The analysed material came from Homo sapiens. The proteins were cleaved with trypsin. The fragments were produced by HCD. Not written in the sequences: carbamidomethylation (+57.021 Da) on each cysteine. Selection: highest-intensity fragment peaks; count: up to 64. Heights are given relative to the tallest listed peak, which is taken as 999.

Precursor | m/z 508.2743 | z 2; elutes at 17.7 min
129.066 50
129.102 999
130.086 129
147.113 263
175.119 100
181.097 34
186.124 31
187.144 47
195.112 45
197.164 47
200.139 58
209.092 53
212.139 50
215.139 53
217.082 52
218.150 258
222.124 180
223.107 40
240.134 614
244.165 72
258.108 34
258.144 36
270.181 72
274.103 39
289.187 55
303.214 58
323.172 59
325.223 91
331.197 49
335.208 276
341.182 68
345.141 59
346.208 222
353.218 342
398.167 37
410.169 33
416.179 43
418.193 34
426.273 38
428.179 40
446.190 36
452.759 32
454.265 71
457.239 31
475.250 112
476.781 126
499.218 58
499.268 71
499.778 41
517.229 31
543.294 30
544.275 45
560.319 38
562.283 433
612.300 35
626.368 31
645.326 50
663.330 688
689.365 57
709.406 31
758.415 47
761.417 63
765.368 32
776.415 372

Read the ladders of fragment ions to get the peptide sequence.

For the precursor at m/z 508.2743 in charge state 2+, the neutral mass is 1014.534 Da.

y fragments, read from the C-terminus, starting with one water and one proton (19.018):
y1 147.113: +128.095 = K
y2 218.150: +71.037 = A
y3 289.187: +71.037 = A
y4 346.208: +57.021 = G
y5 475.250: +129.042 = E
y6 562.283: +87.033 = S
y7 663.330: +101.047 = T
y8 776.415: +113.085 = L/I
Whole peptide (MH+) minus the last y ion: 239.13 = a gap, left open

b ions in order from the N-terminus, measured from a proton (1.007):
b(n) 240.134: +239.127 = a gap, left open
b(n) 353.218: +113.084 = L/I
b(n) 454.265: +101.047 = T

These steps get as far as [gap 239.127]LTSEGAAK, leaving the gaps open. Each L may be isoleucine.

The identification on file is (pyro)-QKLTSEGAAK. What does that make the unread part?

239.127 = (pyro)-QK (calculated 239.127)
The peptide's calculated mass is 1014.535 Da.

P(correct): 0.99
Labelled peaks:
y1: 147.11
y2: 218.15
y3: 289.19
y4: 346.21
y5: 475.25
y6: 562.28
y7: 663.33
y8: 776.42
y9^2: 452.76
b2: 240.13
b3: 353.22
b4: 454.27
y1-H2O: 129.10
y1-NH3: 130.09
y2-H2O: 200.14
y5-H2O: 457.24
y6-H2O: 544.28
y7-H2O: 645.33
b2-H2O: 222.12
b2-NH3: 223.11
b3-H2O: 335.21
a2: 212.14
a3: 325.22
a4: 426.27
p-H2O^2: 499.27
int GA: 129.07
int LT-CO: 187.14
int LT: 215.14
int SE: 217.08
int EGA: 258.11
int SEG: 274.10
int SEGA: 345.14